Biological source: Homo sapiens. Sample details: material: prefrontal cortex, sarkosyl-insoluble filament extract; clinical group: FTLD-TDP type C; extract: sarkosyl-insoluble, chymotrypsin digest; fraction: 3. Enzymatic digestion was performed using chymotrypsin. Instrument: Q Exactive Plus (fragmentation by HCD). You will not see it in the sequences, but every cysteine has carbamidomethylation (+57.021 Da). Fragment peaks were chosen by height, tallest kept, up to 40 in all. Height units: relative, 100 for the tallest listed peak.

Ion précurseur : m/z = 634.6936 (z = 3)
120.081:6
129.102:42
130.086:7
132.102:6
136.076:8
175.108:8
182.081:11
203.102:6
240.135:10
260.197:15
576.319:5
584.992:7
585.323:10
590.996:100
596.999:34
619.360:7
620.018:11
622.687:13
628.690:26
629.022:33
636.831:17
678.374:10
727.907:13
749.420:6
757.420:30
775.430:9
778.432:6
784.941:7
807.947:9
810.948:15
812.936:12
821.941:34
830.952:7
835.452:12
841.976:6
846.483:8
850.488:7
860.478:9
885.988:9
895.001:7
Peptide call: TTTAEREIVRDIKEKL
Assignment confidence: 90%
Also possible: none in contention
Modified residues: none; Monoisotopic mass: 1901.0582 Da; Mass error: +0.4 ppm; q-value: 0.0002; Neutral mass: 1901.059 Da; Residues the ladder does not order: T3-D11, I12-K13
Peak assignments: y1 = 132.102 | a2 = 175.108 | b2 = 203.102 | y2 = 260.197 | precursor-H2O 3+ = 628.690 | precursor-NH3 3+ = 629.022 | b11 2+ = 636.831 | b13 2+ = 757.420 | b14-H2O 2+ = 812.936 | b14 2+ = 821.941 | y14-NH3 2+ = 841.976 | y14 2+ = 850.488 | b15 2+ = 885.988